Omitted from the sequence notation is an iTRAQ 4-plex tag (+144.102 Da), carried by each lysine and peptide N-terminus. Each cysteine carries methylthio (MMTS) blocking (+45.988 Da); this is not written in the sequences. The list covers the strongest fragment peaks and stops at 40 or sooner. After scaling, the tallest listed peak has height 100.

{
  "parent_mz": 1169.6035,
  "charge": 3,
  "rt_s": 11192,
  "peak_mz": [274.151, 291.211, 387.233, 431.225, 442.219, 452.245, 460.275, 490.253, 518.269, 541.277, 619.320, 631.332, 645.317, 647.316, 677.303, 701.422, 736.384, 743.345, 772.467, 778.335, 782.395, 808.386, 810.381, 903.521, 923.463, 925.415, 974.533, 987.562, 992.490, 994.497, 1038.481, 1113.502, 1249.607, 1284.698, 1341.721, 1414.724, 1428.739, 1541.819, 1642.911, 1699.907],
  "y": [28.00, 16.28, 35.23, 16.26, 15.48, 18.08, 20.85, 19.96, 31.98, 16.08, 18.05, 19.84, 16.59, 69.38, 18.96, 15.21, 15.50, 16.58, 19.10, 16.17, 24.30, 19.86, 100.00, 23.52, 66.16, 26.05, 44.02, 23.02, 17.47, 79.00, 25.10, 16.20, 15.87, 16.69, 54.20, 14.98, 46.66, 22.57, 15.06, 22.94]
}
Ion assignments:
b_1 274.151
b_2 387.233
int PTGPV 452.245
b_3 518.269
int PVAMAA 541.277
a_4 619.320
b_4 647.316
y_7 701.422
y_8 772.467
b_5 810.381
y_9 903.521
b_6 923.463
y_10 974.533
b_7 994.497
b_10 1249.607
y_13 1284.698
y_14 1341.721
y_15 1428.739
y_16 1541.819
y_17 1642.911
y_18 1699.907
Plausible peptides:
1. EIMEYLAPTGPVYQAGTLSGNPVAMAAGLATLR (confidence 0.99)
Modified residues: only the fixed ones
Formula: C153[13C]3H252N39[15N]O47S2
Precursor error: -5.3 ppm
Protein match: Glutamate-1-semialdehyde 2,1-aminomutase (hemL, B5ERN9)
Protein positions: 282-314
Protein's organism: Acidithiobacillus ferrooxidans
Observed mass: 3505.789 Da
Order taken from the database: P8-G10, P11-A15, N21-V23, A27-R33

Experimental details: The sample under study is from Acidithiobacillus ferrooxidans ATCC 53993. Experimental condition: strain: ATCC 53993; material: cells; itraq mix: control (114), adapted to 100 mM CdSO4 (115), 60 min shock in 75 mM CdSO4 (116). Proteins were proteolysed with trypsin. Source instrument: TripleTOF 5600.